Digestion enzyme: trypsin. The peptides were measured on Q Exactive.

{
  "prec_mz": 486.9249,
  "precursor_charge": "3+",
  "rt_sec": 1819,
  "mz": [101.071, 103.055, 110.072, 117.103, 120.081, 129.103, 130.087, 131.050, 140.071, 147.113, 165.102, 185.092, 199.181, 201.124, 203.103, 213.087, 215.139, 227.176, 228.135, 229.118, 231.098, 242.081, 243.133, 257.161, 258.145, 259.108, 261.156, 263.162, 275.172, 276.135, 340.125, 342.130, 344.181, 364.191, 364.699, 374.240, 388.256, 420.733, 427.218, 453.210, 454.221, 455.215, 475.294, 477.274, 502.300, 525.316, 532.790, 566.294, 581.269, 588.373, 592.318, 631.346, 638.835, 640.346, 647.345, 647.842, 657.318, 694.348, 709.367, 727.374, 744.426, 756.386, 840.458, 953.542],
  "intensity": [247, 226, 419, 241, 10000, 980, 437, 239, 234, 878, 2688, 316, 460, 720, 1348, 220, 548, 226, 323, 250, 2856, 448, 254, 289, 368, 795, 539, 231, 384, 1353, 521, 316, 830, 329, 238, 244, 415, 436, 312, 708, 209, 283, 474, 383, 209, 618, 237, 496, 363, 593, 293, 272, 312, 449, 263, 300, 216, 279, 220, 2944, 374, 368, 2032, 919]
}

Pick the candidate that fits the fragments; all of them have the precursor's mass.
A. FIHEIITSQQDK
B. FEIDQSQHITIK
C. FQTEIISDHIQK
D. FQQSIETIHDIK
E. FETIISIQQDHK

C, sequence FQTEIISDHIQK.

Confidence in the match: secure
Ions assigned:
147.11: y1
275.17: y2
388.26: y3
525.32: y4
263.16: y4++
640.35: y5
727.37: y6
364.19: y6++
840.46: y7
420.73: y7++
953.54: y8
477.27: y8++
592.32: y10++
276.14: b2
129.10: y1-H2O
130.09: y1-NH3
257.16: y2-H2O
258.15: y2-NH3
709.37: y6-H2O
532.79: y9-H2O++
647.35: y11-H2O++
259.11: b2-NH3
199.18: internal II-CO
201.12: internal IS
203.10: internal TE-CO
213.09: internal TE-H2O
215.14: internal EI-CO
227.18: internal II
231.10: internal TE
243.13: internal EI
340.13: internal SDH
344.18: internal TEI
453.21: internal ISDH
101.07: immonium Q
110.07: immonium H
120.08: immonium F
647.84: y11-H2O++ M+1
Likely interfering peptide: VQGKDEVILTLNK (3+, m/z 486.28): b2 228.14, y2 261.16, y3 374.24, y4 475.29, y5 588.37, b6 657.32, b7 756.39